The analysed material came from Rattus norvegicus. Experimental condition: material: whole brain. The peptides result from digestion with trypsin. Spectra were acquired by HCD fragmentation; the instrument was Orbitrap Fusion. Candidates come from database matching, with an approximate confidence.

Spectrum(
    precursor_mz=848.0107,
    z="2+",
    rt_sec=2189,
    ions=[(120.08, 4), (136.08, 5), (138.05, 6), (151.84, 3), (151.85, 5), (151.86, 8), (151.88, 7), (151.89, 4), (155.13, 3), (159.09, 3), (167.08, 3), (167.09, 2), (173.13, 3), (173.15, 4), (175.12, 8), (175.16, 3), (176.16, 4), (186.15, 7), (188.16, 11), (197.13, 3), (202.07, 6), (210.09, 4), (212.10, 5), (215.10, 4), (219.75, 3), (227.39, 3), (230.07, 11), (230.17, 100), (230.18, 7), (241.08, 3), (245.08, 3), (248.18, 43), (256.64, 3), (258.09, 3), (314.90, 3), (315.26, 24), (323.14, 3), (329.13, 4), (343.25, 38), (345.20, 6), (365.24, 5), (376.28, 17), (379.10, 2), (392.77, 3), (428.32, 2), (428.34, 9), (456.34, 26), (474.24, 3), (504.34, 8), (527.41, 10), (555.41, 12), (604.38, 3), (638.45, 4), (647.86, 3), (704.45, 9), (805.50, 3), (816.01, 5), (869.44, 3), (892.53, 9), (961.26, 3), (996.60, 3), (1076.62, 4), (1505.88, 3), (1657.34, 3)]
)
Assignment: [+229.1629]-LLVM[+15.9949]TSTSLQK[+229.1629]
Conf.: 99%
Elemental formula: C69[13C]8H137N15[15N]2O22S
Calculated mass: 1694.0054 Da
Matched intensity: 53%
Backbone bonds with an ion: 8 of 10
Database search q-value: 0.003
Assigned peaks:
230.17 cleaved tag
343.25 b1
456.34 b2
315.26 a1
376.28 y1
555.41 b3
527.41 a3
704.45 y4
892.53 y6
428.34 a2
504.34 y2
816.01 precursor-CH4SO++
638.45 b4-CH4SO
1076.62 y8-CH4SO
805.50 y5